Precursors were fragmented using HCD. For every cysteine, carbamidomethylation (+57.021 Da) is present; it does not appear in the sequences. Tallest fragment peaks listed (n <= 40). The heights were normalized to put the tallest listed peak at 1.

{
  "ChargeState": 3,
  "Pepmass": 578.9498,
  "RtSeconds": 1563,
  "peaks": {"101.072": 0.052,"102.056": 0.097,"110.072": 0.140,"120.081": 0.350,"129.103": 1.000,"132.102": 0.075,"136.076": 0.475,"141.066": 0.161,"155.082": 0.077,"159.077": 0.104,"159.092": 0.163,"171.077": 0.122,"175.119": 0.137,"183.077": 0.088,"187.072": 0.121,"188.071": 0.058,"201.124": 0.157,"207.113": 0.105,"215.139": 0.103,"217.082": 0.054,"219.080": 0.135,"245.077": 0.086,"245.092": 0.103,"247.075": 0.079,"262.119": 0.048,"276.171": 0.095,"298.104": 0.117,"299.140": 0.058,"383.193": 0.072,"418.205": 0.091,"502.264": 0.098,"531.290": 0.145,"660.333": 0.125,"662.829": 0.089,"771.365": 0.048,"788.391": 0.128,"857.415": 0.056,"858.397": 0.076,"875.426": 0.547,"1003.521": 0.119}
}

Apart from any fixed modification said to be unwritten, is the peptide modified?
Yes. Mods: cyclisation to pyroglutamate on the N-terminus.

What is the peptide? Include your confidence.
(-17.03)-QADLSSFKSQELNER, confident

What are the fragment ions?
{"y7": 875.426, "immonium F": 120.081, "y4": 531.290, "y1": 175.119, "y6": 788.391, "y5": 660.333, "y8": 1003.521, "b3": 298.104, "y8(2+)": 502.264, "immonium E": 102.056, "y3": 418.205, "y11(2+)": 662.829, "b2": 183.077, "a2": 155.082, "y7-NH3": 858.397, "y7-H2O": 857.415, "immonium Q": 101.072, "y6-NH3": 771.365}

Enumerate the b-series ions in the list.
b2 and b3.